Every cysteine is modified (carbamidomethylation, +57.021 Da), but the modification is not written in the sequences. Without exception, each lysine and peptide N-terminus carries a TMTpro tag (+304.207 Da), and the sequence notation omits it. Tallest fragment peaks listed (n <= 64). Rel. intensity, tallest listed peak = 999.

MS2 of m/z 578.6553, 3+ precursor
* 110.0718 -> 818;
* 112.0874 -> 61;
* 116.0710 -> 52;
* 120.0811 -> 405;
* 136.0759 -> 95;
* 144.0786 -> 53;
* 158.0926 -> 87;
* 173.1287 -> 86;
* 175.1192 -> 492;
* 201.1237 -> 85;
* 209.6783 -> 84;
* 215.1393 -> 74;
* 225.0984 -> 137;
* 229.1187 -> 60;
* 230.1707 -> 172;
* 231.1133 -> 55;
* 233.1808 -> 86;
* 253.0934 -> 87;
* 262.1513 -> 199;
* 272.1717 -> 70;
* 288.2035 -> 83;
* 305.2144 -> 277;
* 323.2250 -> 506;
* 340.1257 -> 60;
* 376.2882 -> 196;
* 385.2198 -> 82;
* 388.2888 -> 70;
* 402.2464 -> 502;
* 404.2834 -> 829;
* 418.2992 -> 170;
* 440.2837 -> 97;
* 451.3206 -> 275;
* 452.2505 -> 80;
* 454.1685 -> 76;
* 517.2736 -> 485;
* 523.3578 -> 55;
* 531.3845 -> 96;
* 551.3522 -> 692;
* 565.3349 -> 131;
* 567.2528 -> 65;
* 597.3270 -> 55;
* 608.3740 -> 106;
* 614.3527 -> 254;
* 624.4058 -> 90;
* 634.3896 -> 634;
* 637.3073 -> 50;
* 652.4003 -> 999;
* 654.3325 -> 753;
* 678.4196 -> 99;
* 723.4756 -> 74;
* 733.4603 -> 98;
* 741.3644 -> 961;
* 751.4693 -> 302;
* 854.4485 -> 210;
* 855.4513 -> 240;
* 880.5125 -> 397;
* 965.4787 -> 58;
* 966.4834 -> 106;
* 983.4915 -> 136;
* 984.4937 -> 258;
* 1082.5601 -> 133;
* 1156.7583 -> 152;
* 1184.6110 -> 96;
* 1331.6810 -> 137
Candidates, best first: {"VFTVELSHDNIR": "99%"}
Chemical formula: C71[13C]7H125N19[15N]2O23
Precursor mass error: +0.5 ppm
Backbone bonds with an ion: 11 of 11
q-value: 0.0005
Protein match: Titin (TTN, Q8WZ42)
Taxon: Homo sapiens
Peptide ends: one end was not made by the enzyme
Order taken from the database: none
Annotation: 110.0718 imm H, 112.0874 imm R-NH3, 120.0811 imm F, 158.0926 y1-NH3, 173.1287 int(TV-CO), 175.1192 y1, 201.1237 int(TV), 225.0984 int(SH), 229.1187 int(VE), 253.0934 int(HD), 288.2035 y2, 305.2144 tag ion, 340.1257 int(SHD), 376.2882 a1, 385.2198 y3-NH3, 402.2464 y3, 404.2834 b1, 454.1685 int(SHDN), 517.2736 y4, 523.3578 a2, 551.3522 b2, 624.4058 a3, 634.3896 b3-H2O, 637.3073 y5-NH3, 652.4003 b3, 654.3325 y5, 723.4756 a4, 733.4603 b4-H2O, 741.3644 y6, 751.4693 b4, 854.4485 y7, 880.5125 b5, 965.4787 y8-H2O, 983.4915 y8, 1082.5601 y9

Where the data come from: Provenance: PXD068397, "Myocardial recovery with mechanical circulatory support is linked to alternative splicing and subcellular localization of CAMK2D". Sample from Homo sapiens. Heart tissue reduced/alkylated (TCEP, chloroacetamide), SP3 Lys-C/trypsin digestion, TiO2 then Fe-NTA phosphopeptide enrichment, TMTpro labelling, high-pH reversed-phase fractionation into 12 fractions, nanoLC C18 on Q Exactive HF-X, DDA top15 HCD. The protease used was trypsin. The instrument was Q Exactive HF-X. Processing: isotope clusters collapsed and converted to charge 1; other peaks left as measured.